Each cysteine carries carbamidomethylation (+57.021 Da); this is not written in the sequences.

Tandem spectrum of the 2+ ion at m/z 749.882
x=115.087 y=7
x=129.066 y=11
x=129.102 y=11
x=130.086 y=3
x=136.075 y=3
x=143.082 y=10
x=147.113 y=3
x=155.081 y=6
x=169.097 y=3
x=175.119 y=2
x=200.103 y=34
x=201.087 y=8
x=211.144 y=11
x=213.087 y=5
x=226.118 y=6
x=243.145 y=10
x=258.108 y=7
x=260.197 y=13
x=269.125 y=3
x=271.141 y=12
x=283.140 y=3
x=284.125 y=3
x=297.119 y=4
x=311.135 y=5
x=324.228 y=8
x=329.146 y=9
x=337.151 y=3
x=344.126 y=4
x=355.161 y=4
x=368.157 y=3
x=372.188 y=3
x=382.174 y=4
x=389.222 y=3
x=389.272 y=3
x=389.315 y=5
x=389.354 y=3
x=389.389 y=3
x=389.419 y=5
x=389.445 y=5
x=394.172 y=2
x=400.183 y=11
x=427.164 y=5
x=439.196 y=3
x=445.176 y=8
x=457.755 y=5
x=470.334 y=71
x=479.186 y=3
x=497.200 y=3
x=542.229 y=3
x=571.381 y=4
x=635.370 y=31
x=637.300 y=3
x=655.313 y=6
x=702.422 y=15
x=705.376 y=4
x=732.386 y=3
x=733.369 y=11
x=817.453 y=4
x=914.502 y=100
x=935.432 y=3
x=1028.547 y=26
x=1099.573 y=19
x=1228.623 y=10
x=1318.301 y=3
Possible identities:
* AAGAEANPDMTPIIK	very strong
Modified residues: none | Bonds covered: 12 of 14 | Source protein: ABC transporter, solute-binding protein (FUT82_03720, A0A0B7H298) | Specificity: one end was not made by the enzyme | Order not fixed by the main ion series: P12-I13
Peak labels:
a(2)	115.087
internal AG	129.066
y(1)-H2O	129.102
y(1)-NH3	130.086
b(2)	143.082
y(1)	147.113
b(3)	200.103
internal AE	201.087
internal PI	211.144
internal PD	213.087
a(4)	243.145
internal GAE	258.108
y(2)	260.197
b(4)	271.141
internal ANP	283.140
internal PII	324.228
internal AGAE	329.146
internal PDM	344.126
a(5)	372.188
b(5)-H2O	382.174
b(5)	400.183
internal PDMT	445.176
y(8) 2+	457.755
y(4)	470.334
internal PDMTP	542.229
y(5)	571.381
internal PDMTPI	655.313
y(6)	702.422
y(7)	817.453
y(8)	914.502
y(9)	1028.547
y(10)	1099.573
y(11)	1228.623

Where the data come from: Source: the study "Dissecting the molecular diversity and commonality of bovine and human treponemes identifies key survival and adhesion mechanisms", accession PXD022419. Experimental condition: organism: Treponema phagedenis; material: cell pellet. The peptides result from digestion with trypsin. The experiment used Q Exactive as its mass spectrometer.